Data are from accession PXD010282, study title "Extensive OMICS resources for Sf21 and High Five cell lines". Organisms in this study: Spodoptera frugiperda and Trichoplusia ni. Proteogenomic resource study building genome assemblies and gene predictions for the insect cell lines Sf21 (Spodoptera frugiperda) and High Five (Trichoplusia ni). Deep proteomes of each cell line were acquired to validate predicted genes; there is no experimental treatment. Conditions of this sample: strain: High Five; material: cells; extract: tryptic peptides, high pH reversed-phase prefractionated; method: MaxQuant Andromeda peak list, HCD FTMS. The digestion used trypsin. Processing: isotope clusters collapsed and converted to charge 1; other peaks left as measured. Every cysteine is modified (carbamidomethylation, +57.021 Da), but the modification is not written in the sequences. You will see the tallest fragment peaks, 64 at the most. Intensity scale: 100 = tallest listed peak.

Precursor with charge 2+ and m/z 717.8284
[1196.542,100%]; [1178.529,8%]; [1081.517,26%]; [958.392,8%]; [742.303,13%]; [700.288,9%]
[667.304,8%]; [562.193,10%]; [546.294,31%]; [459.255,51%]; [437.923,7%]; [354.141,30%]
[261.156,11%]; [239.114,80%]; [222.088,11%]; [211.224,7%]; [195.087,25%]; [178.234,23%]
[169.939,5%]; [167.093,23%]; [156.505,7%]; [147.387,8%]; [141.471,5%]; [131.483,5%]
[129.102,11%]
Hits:
- THDTTDAFSPTNK - 99%
PTMs: none
Theoretical neutral mass: 1433.6423 Da
Mass error: -0.0 ppm
Taxon: Trichoplusia ni
Precursor neutral mass: 1433.642 Da
Fragment assignments: 261.156: y2, 459.255: y4, 546.294: y5, 1081.517: y10, 1196.542: y11, 667.304: y12++, 239.114: b2, 354.141: b3, 742.303: b7, 129.102: y1-H2O, 1178.529: y11-H2O, 958.392: b9-H2O